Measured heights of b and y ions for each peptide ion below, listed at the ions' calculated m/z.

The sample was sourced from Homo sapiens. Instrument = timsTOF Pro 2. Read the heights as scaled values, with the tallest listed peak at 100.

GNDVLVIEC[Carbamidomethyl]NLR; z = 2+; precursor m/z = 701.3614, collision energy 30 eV
287.099(100) "b3"
386.167(34) "b4"
402.246(31) "y3"
499.251(43) "b5"
562.277(29) "y4"
598.320(38) "b6"
691.319(77) "y5"
711.404(44) "b7"
804.403(86) "y6"
840.446(24) "b8"
903.472(95) "y7"
1000.477(7) "b9"
1016.556(81) "y8"
1114.520(5) "b10"
1115.624(11) "y9"
1227.604(23) "b11"
1230.651(11) "y10"

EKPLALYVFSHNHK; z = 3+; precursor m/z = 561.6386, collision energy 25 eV
258.145(37) "b2"
398.215(62) "y3"
457.771(40) "b8^2"
516.257(40) "y8^2"
535.274(51) "y4"
608.317(48) "y10^2"
622.306(33) "y5"
652.403(46) "b6"
664.859(55) "y11^2"
700.372(49) "b12^2"
713.385(100) "y12^2"
769.374(40) "y6"
815.466(46) "b7"
868.442(26) "y7"
1031.506(33) "y8"
1144.590(13) "y9"
1215.627(3) "y10"

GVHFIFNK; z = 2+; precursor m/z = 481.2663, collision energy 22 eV
294.156(77) "b3"
408.224(43) "y3"
441.224(90) "b4"
521.308(30) "y4"
554.309(79) "b5"
668.377(100) "y5"
701.377(50) "b6"
805.436(75) "y6"
815.420(98) "b7"

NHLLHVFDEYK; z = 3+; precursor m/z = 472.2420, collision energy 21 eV
308.172(99) "b5^2"
310.176(45) "y2"
365.193(45) "b3"
431.240(73) "b7^2"
439.219(51) "y3"
469.224(65) "y7^2"
478.277(37) "b4"
488.754(91) "b8^2"
525.766(90) "y8^2"
553.275(94) "b9^2"
554.246(69) "y4"
582.308(58) "y9^2"
615.336(92) "b5"
634.807(79) "b10^2"
650.838(76) "y10^2"
701.314(100) "y5"
714.405(36) "b6"
800.383(42) "y6"
937.441(67) "y7"
976.500(16) "b8"
1050.526(39) "y8"
1105.542(16) "b9"

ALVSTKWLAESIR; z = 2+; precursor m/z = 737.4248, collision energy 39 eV
371.229(33) "b4"
375.235(3) "y3"
504.278(29) "y4"
575.315(34) "y5"
688.399(100) "y6"
786.451(10) "b7"
874.478(31) "y7"
1002.573(30) "y8"
1103.621(33) "y9"
1190.653(13) "y10"
1289.721(19) "y11"

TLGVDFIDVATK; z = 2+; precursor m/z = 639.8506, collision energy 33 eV
215.139(35) "b2"
272.160(52) "b3"
319.198(37) "y3"
371.229(24) "b4"
418.266(32) "y4"
486.256(33) "b5"
533.293(42) "y5"
633.324(22) "b6"
646.377(24) "y6"
746.408(27) "b7"
793.445(41) "y7"
861.435(2) "b8"
908.472(100) "y8"
960.504(19) "b9"
1007.541(35) "y9"
1064.562(74) "y10"
1177.646(3) "y11"

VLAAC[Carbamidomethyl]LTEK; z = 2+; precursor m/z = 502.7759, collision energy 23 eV
284.197(21) "b3"
377.203(19) "y3"
490.287(9) "y4"
515.265(20) "b5"
628.349(17) "b6"
650.318(26) "y5"
721.355(24) "y6"
792.392(100) "y7"
905.476(55) "y8"

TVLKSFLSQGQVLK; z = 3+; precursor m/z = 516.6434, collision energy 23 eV
544.345(38) "y5"
595.332(73) "b11^2"
617.861(61) "y11^2"
644.867(68) "b12^2"
672.404(53) "y6"
674.403(100) "y12^2"
676.403(47) "b6"
723.938(64) "y13^2"
759.436(36) "y7"
789.487(25) "b7"
872.520(41) "y8"
876.519(50) "b8"
1106.620(28) "y10"
1234.715(48) "y11"
1288.726(58) "b12"

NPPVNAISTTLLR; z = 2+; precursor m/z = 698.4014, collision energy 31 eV
408.224(89) "b4"
522.267(62) "b5"
593.304(46) "b6"
603.382(50) "y5"
690.414(38) "y6"
803.499(100) "y7"
874.536(64) "y8"
988.579(19) "y9"
1087.647(60) "y10"
1184.700(78) "y11"

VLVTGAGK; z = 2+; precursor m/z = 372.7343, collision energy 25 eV
213.160(30) "b2"
275.171(19) "y3"
332.193(53) "y4"
413.276(22) "b4"
433.241(55) "y5"
532.309(100) "y6"
645.393(78) "y7"